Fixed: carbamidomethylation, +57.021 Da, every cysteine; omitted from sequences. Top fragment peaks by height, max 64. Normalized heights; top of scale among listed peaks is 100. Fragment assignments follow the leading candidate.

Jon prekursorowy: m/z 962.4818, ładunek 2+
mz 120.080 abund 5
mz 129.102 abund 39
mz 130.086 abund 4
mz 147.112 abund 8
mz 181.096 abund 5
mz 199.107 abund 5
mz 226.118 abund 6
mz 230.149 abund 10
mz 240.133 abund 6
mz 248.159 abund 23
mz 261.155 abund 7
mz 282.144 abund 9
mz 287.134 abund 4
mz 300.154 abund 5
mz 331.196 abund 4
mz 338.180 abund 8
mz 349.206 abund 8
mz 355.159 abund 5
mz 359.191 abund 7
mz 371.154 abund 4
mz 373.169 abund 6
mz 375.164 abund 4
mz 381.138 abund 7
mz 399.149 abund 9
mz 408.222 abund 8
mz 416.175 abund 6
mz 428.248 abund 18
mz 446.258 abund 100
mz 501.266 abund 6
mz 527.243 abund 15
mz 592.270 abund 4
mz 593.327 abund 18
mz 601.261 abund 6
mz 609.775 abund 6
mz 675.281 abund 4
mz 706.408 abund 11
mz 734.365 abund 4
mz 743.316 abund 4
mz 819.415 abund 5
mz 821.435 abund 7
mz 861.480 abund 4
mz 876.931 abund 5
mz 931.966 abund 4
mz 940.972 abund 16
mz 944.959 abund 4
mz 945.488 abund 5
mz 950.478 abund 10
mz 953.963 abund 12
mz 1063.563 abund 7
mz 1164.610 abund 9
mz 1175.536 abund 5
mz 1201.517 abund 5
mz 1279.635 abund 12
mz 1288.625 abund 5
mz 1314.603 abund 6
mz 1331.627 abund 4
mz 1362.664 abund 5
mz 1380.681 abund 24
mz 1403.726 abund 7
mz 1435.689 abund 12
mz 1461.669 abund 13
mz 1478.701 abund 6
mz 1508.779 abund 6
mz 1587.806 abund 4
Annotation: 147.112 y1 +K; 248.159 y2 +T; 349.206 y3 +T; 446.258 y4 +P; 593.327 y5 +F; 706.408 y6 +L; 821.435 y7 +D; 950.478 y8 +E; 1063.563 y9 +L; 1164.610 y10 +T; 1279.635 y11 +D; 1380.681 y12 +T; 1508.779 y13 +K; 819.415 y14++ +E; 876.931 y15++ +D; 287.134 b2 +(carb)-KD; 416.175 b3 +E; 609.775 b10++; 1331.627 b11 +L; 1478.701 b12 +F; 129.102 y1-H2O; 130.086 y1-NH3; 230.149 y2-H2O; 331.196 y3-H2O; 428.248 y4-H2O; 1362.664 y12-H2O; 399.149 b3-NH3; 527.243 b4-NH3; 743.316 b6-NH3; 1201.517 b10-NH3; 601.261 b10-NH3++; 1314.603 b11-NH3; 1461.669 b12-NH3; 953.963 precursor-NH3++; 181.096 int PT-H2O; 199.107 int PT; 282.144 int PTT-H2O; 300.154 int PTT; 355.159 int DEK-H2O; 359.191 int EKT; 373.169 int DEK; 120.080 imm. F
Peptide: (carb)-KDEKTDTLEDLFPTTK
Confidence: high, 99%
Modified residues: carbamylation on the N-terminus
Formula: C83H134N20O32
Calculated monoisotopic mass: 1922.9473 Da
Protein's organism: Homo sapiens
Precursor neutral mass: 1922.949 Da
Residues whose order the peaks leave open: none

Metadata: Origin (species): Homo sapiens. Sample details: clinical group: histologically normal; time: fetal; material: testis; extract: basic reversed-phase peptide fractionation; method: basic reversed-phase fractionation, LTQ Orbitrap Elite; fraction: 17. Protein cleavage by trypsin. Fragmentation mode: HCD.